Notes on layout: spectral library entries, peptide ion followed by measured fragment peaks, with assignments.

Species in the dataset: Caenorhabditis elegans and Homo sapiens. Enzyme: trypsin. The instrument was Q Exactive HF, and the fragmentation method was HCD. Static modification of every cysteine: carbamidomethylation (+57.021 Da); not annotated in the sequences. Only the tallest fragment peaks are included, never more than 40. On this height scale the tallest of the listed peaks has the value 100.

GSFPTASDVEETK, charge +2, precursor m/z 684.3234
- 101.07	12
- 102.06	19 = imm E
- 110.07	19
- 120.08	100 = imm F
- 129.10	30 = y1-H2O+
- 130.09	13 = y1-NH3+
- 136.08	20
- 147.11	35 = y1+
- 171.11	16
- 173.13	18
- 175.12	21
- 183.11	10
- 183.15	9
- 197.13	8
- 199.11	17
- 200.14	25
- 201.12	14
- 211.14	9
- 215.14	14
- 228.13	8
- 229.12	8
- 243.13	14
- 246.13	10
- 248.16	10 = y2+
- 260.20	9
- 274.12	11 = b3-H2O+
- 312.19	20
- 373.28	9
- 425.28	25
- 538.36	9
- 538.76	26 = y10++
- 643.30	12
- 771.37	8
- 803.41	9
- 807.37	9 = y7+
- 873.39	9
- 878.41	20 = y8+
- 979.46	21 = y9+
- 1076.52	24 = y10+
- 1125.49	7
Estimated probability: 0.99

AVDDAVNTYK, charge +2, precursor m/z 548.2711
- 84.05	8
- 84.08	11 = imm K-NH3
- 86.10	24
- 87.06	3 = imm N
- 88.04	3 = imm D
- 100.08	3
- 101.07	7
- 102.06	7
- 110.07	12
- 120.08	6
- 129.07	4
- 129.10	17 = y1-H2O+
- 130.09	9 = y1-NH3+
- 136.08	13 = imm Y
- 143.12	100 = a2+
- 147.11	19 = y1+
- 157.13	5
- 159.08	3
- 169.10	3
- 171.11	28 = b2+
- 175.12	7
- 187.11	5 = int(VD-CO)
- 201.12	4
- 215.10	4 = int(VD)
- 216.10	9 = int(NT)
- 231.06	4 = int(DD)
- 258.15	4 = a3+
- 286.14	4 = b3+
- 302.10	11 = int(DDA)
- 310.18	8 = y2+
- 401.16	6 = b4+
- 411.22	8 = y3+
- 508.24	3 = y4-NH3+
- 525.27	11 = y4+
- 530.26	3
- 531.25	3
- 624.34	5 = y5+
- 695.38	6 = y6+
- 810.40	7 = y7+
- 925.43	21 = y8+
Estimated probability: 0.99

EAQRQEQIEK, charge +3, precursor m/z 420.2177
- 101.07	55 = imm Q
- 102.06	55 = a1+
- 110.07	8
- 112.09	11 = imm R-NH3
- 129.07	14
- 129.10	49 = y1-H2O+
- 130.09	43 = y1-NH3+
- 147.11	71 = y1+
- 155.08	100
- 173.09	17 = a2+
- 183.08	45 = b2-H2O+
- 200.10	11 = int(AQ)
- 210.06	7
- 240.10	8
- 240.13	16
- 258.14	47 = y2-H2O+
- 268.14	16
- 276.16	32 = y2+
- 285.17	9 = int(QR)
- 311.13	17 = b3-H2O+
- 389.24	19 = y3+
- 448.73	7
- 450.21	8
- 457.24	10 = y7-NH3++
- 465.75	14 = y7++
- 467.24	27 = b4-H2O+
- 484.27	21 = int(AQRQ)
- 495.24	15
- 500.27	16 = y4-NH3+
- 503.75	7
- 504.25	11
- 508.22	7
- 512.76	12
- 521.27	15 = y8-NH3++
- 529.78	10 = y8++
- 542.27	9 = int(QRQE)
- 578.27	8
- 595.30	16 = b5-H2O+
- 707.31	8
- 724.34	8 = b6-H2O+
Estimated probability: 0.99

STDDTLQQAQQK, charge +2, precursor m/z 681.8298
- 101.07	30 = imm Q
- 102.06	26
- 110.07	34
- 116.07	74
- 129.10	70 = y1-H2O+
- 130.09	51 = y1-NH3+
- 143.08	87
- 147.08	32
- 147.11	90 = y1+
- 161.09	100 = a2+
- 171.08	78 = b2-H2O+
- 175.12	52
- 189.09	98 = b2+
- 217.08	36 = int(TD)
- 257.13	27
- 257.16	28
- 258.14	58 = y2-NH3+
- 275.17	46 = y2+
- 286.10	49 = b3-H2O+
- 304.11	31 = b3+
- 311.13	25
- 314.10	37 = int(TDD-H2O)
- 328.16	33 = int(QQA)
- 332.11	66 = int(TDD)
- 385.22	40 = y3-H2O+
- 386.20	53 = y3-NH3+
- 403.23	31 = y3+
- 474.27	76 = y4+
- 502.18	28 = b5-H2O+
- 520.19	28 = b5+
- 544.24	50
- 585.30	44 = y5-NH3+
- 602.33	64 = y5+
- 712.37	27
- 713.36	57 = y6-NH3+
- 730.39	68 = y6+
- 843.47	52 = y7+
- 944.51	45 = y8+
- 1059.53	26 = y9+
- 1174.58	40 = y10+
Estimated probability: 0.99

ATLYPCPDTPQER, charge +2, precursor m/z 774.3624
- 110.07	7
- 115.09	7
- 129.10	8
- 130.09	5
- 133.04	4 = imm C(cam)
- 133.06	5
- 136.08	22 = imm Y
- 147.11	9
- 155.08	8 = b2-H2O+
- 159.09	5
- 173.09	10 = b2+
- 175.12	16 = y1+
- 201.12	4
- 215.14	4 = int(TL)
- 226.12	4 = int(PQ)
- 230.10	21 = int(PC-CO)
- 244.09	12
- 245.08	6
- 249.16	10
- 258.09	38 = int(PC)
- 268.17	81 = b3-H2O+
- 286.18	16 = b3+
- 358.14	4
- 421.25	6
- 421.70	4 = y7++
- 497.32	4
- 501.72	8 = y8++
- 529.27	13 = y4+
- 550.25	13 = y9++
- 586.30	4
- 630.32	45 = y5+
- 631.78	7 = y10++
- 657.36	4
- 689.39	4
- 804.43	7
- 842.40	49 = y7+
- 990.51	4
- 1002.43	11 = y8+
- 1099.48	100 = y9+
- 1262.54	6 = y10+
Estimated probability: 0.99